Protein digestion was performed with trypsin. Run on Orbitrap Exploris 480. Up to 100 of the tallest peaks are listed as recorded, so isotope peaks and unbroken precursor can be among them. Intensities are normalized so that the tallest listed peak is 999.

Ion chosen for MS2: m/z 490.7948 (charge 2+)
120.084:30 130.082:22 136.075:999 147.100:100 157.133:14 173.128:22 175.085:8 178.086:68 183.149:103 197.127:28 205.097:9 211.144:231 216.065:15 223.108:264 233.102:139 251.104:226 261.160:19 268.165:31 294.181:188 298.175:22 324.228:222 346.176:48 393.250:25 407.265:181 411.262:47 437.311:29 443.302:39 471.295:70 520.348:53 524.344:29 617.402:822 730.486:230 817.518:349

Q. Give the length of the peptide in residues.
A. Residues: 8.

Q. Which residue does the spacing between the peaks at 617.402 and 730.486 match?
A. That is a gap of 113.084, so it matches leucine or isoleucine (L/I) (residue mass 113.084).

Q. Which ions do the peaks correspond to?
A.
294.181	y2 +FK
407.265	y3 +I
520.348	y4 +I
617.402	y5 +P
730.486	y6 +L
817.518	y7 +S
251.104	b2 +YS
346.176	b3-18
223.108	a2
183.149	int. LP-28
211.144	int. LP
261.160	int. IF
298.175	int. SLP
324.228	int. LPI
411.262	int. SLPI
437.311	int. LPII
471.295	int. PIIF
136.075	immonium Y

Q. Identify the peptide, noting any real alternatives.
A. YSLPIIFK
How sure: very strong

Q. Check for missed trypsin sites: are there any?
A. It has none.

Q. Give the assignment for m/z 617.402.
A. The annotation at m/z 617.402 is y5, which stands for the last 5 residues (PIIFK), charge 1+.

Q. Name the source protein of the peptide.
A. Pyruvate carboxylase (Pc, A0AAD8CRJ9, Acipenser oxyrinchus), residues 188 to 195.

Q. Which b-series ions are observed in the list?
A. b2.